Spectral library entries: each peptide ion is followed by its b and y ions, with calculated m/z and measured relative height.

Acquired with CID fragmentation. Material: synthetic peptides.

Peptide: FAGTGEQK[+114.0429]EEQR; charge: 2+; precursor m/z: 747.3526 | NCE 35
- 219.113 ... 20 "b2"
- 276.134 ... 20 "b3"
- 303.178 ... 210 "y2"
- 377.182 ... 40 "b4"
- 432.220 ... 240 "y3"
- 434.203 ... 10 "b5"
- 466.233 ... 20 "y6(2+)"
- 530.755 ... 10 "y7(2+)"
- 559.265 ... 140 "y8(2+)"
- 561.263 ... 360 "y4"
- 563.246 ... 40 "b6"
- 609.789 ... 240 "y9(2+)"
- 638.300 ... 1000 "y10(2+)"
- 673.818 ... 260 "y11(2+)"
- 803.401 ... 350 "y5"
- 931.459 ... 310 "y6"
- 933.442 ... 140 "b8"
- 1060.502 ... 150 "y7"
- 1062.485 ... 120 "b9"
- 1117.523 ... 360 "y8"
- 1191.528 ... 110 "b10"
- 1218.571 ... 30 "y9"
- 1275.592 ... 70 "y10"
- 1319.586 ... 60 "b11"

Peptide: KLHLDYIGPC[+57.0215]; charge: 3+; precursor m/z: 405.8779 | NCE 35
- 179.048 ... 400 "y1"
- 242.186 ... 20 "b2"
- 246.668 ... 50 "b4(2+)"
- 276.101 ... 420 "y2"
- 304.182 ... 50 "b5(2+)"
- 333.123 ... 210 "y3"
- 379.245 ... 40 "b3"
- 385.713 ... 60 "b6(2+)"
- 442.255 ... 330 "b7(2+)"
- 446.207 ... 30 "y4"
- 470.766 ... 1000 "b8(2+)"
- 487.724 ... 80 "y8(2+)"
- 492.329 ... 30 "b4"
- 519.293 ... 790 "b9(2+)"
- 544.266 ... 80 "y9(2+)"
- 609.270 ... 10 "y5"
- 940.525 ... 60 "b8"

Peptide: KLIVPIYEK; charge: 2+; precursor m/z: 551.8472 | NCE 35
- 227.673 ... 20 "b4(2+)"
- 242.186 ... 100 "b2"
- 276.155 ... 40 "y2"
- 355.270 ... 100 "b3"
- 374.716 ... 20 "y6(2+)"
- 439.219 ... 120 "y3"
- 454.339 ... 440 "b4"
- 487.800 ... 30 "y8(2+)"
- 649.356 ... 1000 "y5"
- 664.476 ... 90 "b6"
- 748.424 ... 470 "y6"
- 827.539 ... 100 "b7"
- 861.508 ... 950 "y7"
- 956.582 ... 150 "b8"
- 974.592 ... 790 "y8"

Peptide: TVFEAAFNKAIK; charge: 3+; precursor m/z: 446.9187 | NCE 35
- 201.123 ... 70 "b2"
- 431.761 ... 30 "y8(2+)"
- 496.282 ... 20 "y9(2+)"
- 569.816 ... 1000 "y10(2+)"
- 619.309 ... 20 "b6"

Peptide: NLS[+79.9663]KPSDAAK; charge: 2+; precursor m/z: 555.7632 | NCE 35
- 218.150 ... 80 "y2"
- 228.134 ... 50 "b2"
- 246.127 ... 30 "y5(2+)"
- 289.187 ... 190 "y3"
- 358.701 ... 10 "y7(2+)"
- 395.133 ... 50 "b3"
- 404.214 ... 20 "y4"
- 442.200 ... 130 "y8(2+)"
- 447.192 ... 20 "b8(2+)"
- 482.710 ... 60 "b9(2+)"
- 491.246 ... 90 "y5"
- 498.742 ... 1000 "y9(2+)"
- 523.228 ... 440 "b4"
- 588.299 ... 300 "y6"
- 620.280 ... 10 "b5"
- 707.312 ... 40 "b6"
- 716.394 ... 180 "y7"
- 822.339 ... 100 "b7"
- 883.392 ... 90 "y8"
- 893.376 ... 60 "b8"
- 964.414 ... 80 "b9"

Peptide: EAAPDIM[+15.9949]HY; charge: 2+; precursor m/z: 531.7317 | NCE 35
- 182.081 ... 10 "y1"
- 201.087 ... 10 "b2"
- 272.124 ... 30 "b3"
- 319.140 ... 20 "y2"
- 396.173 ... 1000 "y6(2+)"
- 431.692 ... 120 "y7(2+)"
- 441.195 ... 40 "b8(2+)"
- 466.175 ... 120 "y3"
- 467.210 ... 30 "y8(2+)"
- 579.260 ... 80 "y4"
- 694.286 ... 30 "y5"
- 791.339 ... 180 "y6"
- 862.376 ... 30 "y7"
- 881.382 ... 10 "b8"

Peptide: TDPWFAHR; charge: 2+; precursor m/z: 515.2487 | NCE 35
- 217.082 ... 10 "b2"
- 383.215 ... 20 "y3"
- 407.211 ... 1000 "y6(2+)"
- 464.725 ... 20 "y7(2+)"
- 530.283 ... 50 "y4"
- 647.282 ... 10 "b5"
- 716.363 ... 20 "y5"
- 813.415 ... 50 "y6"

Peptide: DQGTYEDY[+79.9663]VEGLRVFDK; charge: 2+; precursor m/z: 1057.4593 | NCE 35
- 402.162 ... 40 "b4"
- 409.208 ... 120 "y3"
- 482.267 ... 20 "y8(2+)"
- 508.277 ... 170 "y4"
- 565.225 ... 70 "b5"
- 653.316 ... 110 "y10(2+)"
- 664.378 ... 540 "y5"
- 694.268 ... 70 "b6"
- 710.829 ... 60 "y11(2+)"
- 775.350 ... 30 "y12(2+)"
- 777.462 ... 170 "y6"
- 803.825 ... 40 "b13(2+)"
- 809.295 ... 170 "b7"
- 834.483 ... 810 "y7"
- 853.359 ... 90 "b14(2+)"
- 856.882 ... 220 "y13(2+)"
- 907.406 ... 310 "y14(2+)"
- 926.893 ... 320 "b15(2+)"
- 935.917 ... 1000 "y15(2+)"
- 963.526 ... 430 "y8"
- 984.407 ... 430 "b16(2+)"
- 999.946 ... 660 "y16(2+)"
- 1062.594 ... 70 "y9"
- 1151.393 ... 170 "b9"
- 1280.435 ... 170 "b10"
- 1305.624 ... 500 "y10"
- 1337.457 ... 40 "b11"
- 1420.651 ... 220 "y11"
- 1450.541 ... 220 "b12"
- 1549.693 ... 70 "y12"
- 1606.642 ... 190 "b13"
- 1705.711 ... 70 "b14"
- 1712.757 ... 70 "y13"
- 1813.804 ... 10 "y14"
- 1852.779 ... 100 "b15"
- 1870.826 ... 40 "y15"
- 1967.806 ... 70 "b16"

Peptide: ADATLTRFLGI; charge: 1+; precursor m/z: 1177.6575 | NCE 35
- 729.389 ... 30 "b7"
- 819.509 ... 10 "y7"
- 989.541 ... 10 "b9"
- 991.594 ... 1000 "y9"
- 1046.563 ... 20 "b10"

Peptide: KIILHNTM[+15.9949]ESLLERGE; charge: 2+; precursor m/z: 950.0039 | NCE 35
- 355.270 ... 70 "b3"
- 361.183 ... 60 "y3"
- 468.354 ... 120 "b4"
- 484.273 ... 20 "b8(2+)"
- 490.226 ... 100 "y4"
- 590.779 ... 20 "y10(2+)"
- 592.311 ... 20 "b10(2+)"
- 603.310 ... 110 "y5"
- 605.413 ... 290 "b5"
- 647.801 ... 30 "y11(2+)"
- 648.853 ... 50 "b11(2+)"
- 705.395 ... 140 "b12(2+)"
- 716.394 ... 300 "y6"
- 719.456 ... 110 "b6"
- 769.916 ... 100 "b13(2+)"
- 772.872 ... 140 "y13(2+)"
- 803.426 ... 560 "y7"
- 820.504 ... 210 "b7"
- 829.414 ... 260 "y14(2+)"
- 847.967 ... 200 "b14(2+)"
- 876.477 ... 1000 "b15(2+)"
- 885.956 ... 700 "y15(2+)"
- 932.468 ... 710 "y8"
- 967.539 ... 30 "b8"
- 1079.504 ... 70 "y9"
- 1096.582 ... 130 "b9"
- 1180.551 ... 200 "y10"
- 1183.614 ... 60 "b10"
- 1294.594 ... 440 "y11"
- 1296.698 ... 140 "b11"
- 1409.782 ... 100 "b12"
- 1431.653 ... 430 "y12"
- 1538.825 ... 80 "b13"
- 1544.737 ... 160 "y13"
- 1657.821 ... 40 "y14"
- 1770.906 ... 40 "y15"

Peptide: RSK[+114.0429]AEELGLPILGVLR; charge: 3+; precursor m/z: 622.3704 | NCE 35
- 243.643 ... 20 "b3(2+)"
- 244.140 ... 10 "b2"
- 288.203 ... 10 "y2"
- 335.734 ... 10 "y6(2+)"
- 384.261 ... 380 "y7(2+)"
- 387.271 ... 20 "y3"
- 440.803 ... 50 "y8(2+)"
- 444.293 ... 220 "y4"
- 464.746 ... 120 "b7(2+)"
- 469.313 ... 10 "y9(2+)"
- 486.278 ... 10 "b3"
- 493.257 ... 130 "b8(2+)"
- 525.855 ... 20 "y10(2+)"
- 549.799 ... 1000 "b9(2+)"
- 557.377 ... 190 "y5"
- 590.377 ... 30 "y11(2+)"
- 598.325 ... 70 "b10(2+)"
- 654.867 ... 90 "b11(2+)"
- 670.461 ... 40 "y6"
- 686.358 ... 30 "b5"
- 711.409 ... 210 "b12(2+)"
- 739.920 ... 40 "b13(2+)"
- 767.514 ... 980 "y7"
- 789.454 ... 40 "b14(2+)"
- 811.485 ... 10 "y14(2+)"
- 815.401 ... 30 "b6"
- 845.996 ... 30 "b15(2+)"
- 855.001 ... 10 "y15(2+)"
- 880.598 ... 30 "y8"
- 928.485 ... 20 "b7"
- 937.619 ... 110 "y9"
- 985.506 ... 40 "b8"
- 1098.590 ... 160 "b9"